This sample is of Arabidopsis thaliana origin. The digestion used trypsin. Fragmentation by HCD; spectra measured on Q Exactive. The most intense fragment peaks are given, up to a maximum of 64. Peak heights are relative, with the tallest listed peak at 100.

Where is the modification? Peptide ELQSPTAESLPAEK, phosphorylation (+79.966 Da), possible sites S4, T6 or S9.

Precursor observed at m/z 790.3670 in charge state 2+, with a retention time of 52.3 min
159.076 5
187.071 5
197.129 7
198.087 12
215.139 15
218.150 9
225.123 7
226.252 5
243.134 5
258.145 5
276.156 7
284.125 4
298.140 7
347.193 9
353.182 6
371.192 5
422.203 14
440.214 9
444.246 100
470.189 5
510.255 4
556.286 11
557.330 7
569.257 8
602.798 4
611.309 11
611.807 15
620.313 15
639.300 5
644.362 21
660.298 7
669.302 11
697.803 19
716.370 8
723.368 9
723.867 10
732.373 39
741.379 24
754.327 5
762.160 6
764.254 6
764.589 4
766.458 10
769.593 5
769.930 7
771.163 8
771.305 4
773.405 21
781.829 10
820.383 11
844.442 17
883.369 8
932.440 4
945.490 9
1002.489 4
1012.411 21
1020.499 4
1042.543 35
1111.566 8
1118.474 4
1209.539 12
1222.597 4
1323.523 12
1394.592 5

S4 bears the modification, and the peptide is ELQS[Phospho]PTAESLPAEK. Placement on S4 fits y9 at 945.490 and y10 at 1042.543; placement on T6 does not. The signal assigned to y6 at 644.362, y7 at 773.405 and y10 at 1042.543 is compatible with S4 and not with S9.

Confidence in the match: very high
Ions assigned:
  215.139 a2
  225.123 b2-H2O
  243.134 b2
  258.145 y2-H2O
  276.156 y2
  298.140 internal-PAE
  347.193 y3
  353.182 b3-H2O
  371.192 b3
  440.214 b4-H3PO4
  444.246 y4
  556.286 y11-H3PO4(2+)
  557.330 y5
  620.313 y12-H3PO4(2+)
  644.362 y6
  660.298 y12-H2O(2+)
  669.302 y12(2+)
  741.379 parent-H3PO4(2+)
  773.405 y7
  844.442 y8
  945.490 y9
  1042.543 y10
  1111.566 y11-H3PO4
  1118.474 b10-H2O
  1209.539 y11